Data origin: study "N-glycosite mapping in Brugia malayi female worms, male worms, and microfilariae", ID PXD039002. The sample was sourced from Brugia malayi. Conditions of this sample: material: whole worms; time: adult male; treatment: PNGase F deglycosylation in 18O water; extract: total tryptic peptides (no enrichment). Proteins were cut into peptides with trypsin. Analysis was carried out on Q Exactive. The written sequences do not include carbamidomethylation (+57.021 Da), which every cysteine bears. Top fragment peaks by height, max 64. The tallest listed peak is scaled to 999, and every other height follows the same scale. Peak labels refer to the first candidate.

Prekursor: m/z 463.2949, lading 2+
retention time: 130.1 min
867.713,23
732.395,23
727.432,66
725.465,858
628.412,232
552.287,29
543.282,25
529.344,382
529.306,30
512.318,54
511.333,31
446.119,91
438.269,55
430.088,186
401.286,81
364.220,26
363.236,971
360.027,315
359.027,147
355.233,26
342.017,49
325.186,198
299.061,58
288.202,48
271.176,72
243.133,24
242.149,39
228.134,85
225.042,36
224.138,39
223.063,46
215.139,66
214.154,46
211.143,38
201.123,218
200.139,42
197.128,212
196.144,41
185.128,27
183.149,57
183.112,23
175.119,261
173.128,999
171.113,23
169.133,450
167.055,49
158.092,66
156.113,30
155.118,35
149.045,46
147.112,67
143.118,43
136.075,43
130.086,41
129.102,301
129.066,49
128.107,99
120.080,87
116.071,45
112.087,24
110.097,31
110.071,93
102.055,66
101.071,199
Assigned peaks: y1 +R 175.12, y2 +I 288.20, y3 +L 401.29, y4 +Q 529.34, y5 +V 628.41, y6 +P 725.47, y6 2+ 363.24, b2 +TV 201.12, y1-NH3 158.09, y2-NH3 271.18, y4-H2O 511.33, y4-NH3 512.32, b2-H2O 183.11, a2 173.13, internal-VP-CO 169.13, internal-VP 197.13, internal-VQ-CO 200.14, internal-QL-CO 214.15, internal-VQ 228.13, internal-QL 242.15, internal-PVQ 325.19, internal-QLI 355.23, internal-PVQL 438.27, imm(Q) 101.07, imm(R-NH3) 112.09
Ranked matches: {"TVPVQLIR": 0.99}
Mods: none
Matched intensity: 69%
Backbone bonds with an ion: 6 of 7
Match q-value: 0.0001
Protein's organism: Brugia malayi
Precursor neutral mass: 924.575 Da
Order not fixed by the main ion series: T1-V2